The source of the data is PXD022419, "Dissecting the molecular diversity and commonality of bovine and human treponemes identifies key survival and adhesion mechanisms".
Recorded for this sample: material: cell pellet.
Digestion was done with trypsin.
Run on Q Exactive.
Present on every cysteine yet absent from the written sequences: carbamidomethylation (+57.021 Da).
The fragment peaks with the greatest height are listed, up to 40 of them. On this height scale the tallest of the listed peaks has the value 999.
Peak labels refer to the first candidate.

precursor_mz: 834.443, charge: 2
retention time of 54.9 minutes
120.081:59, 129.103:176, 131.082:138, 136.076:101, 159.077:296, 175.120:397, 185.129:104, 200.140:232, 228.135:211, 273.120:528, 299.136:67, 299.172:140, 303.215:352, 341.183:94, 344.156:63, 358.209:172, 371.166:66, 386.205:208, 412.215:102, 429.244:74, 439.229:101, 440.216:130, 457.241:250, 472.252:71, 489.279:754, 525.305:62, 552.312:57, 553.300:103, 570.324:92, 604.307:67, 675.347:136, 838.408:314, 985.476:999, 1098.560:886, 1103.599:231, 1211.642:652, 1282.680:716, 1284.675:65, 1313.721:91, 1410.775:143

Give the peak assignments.
985.476 -> y8, 1098.560 -> y9, 489.279 -> y4, 1282.680 -> y11, 1211.642 -> y10, 273.120 -> b3, 175.120 -> y1, 303.215 -> y2, 838.408 -> y7, 159.077 -> b2, 457.241 -> b5, 200.140 -> int NI-CO, 228.135 -> int NI, 386.205 -> b4, 358.209 -> a4, 299.172 -> int ANI, 131.082 -> a2, 675.347 -> y6, 440.216 -> b5-NH3, 185.129 -> int IA, 553.300 -> b6-NH3, 136.076 -> imm(Y), 439.229 -> b5-H2O, 570.324 -> b6, 429.244 -> a5, 472.252 -> y4-NH3, 604.307 -> y5, 120.081 -> imm(F), 552.312 -> b6-H2O

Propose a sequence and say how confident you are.
SANIALIFYADGEKR (99%)

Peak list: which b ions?
b2, b3, b4, b5 and b6.

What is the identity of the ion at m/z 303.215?
m/z 303.215 is identified as y2, representing the last 2 residues (KR), charge 1+.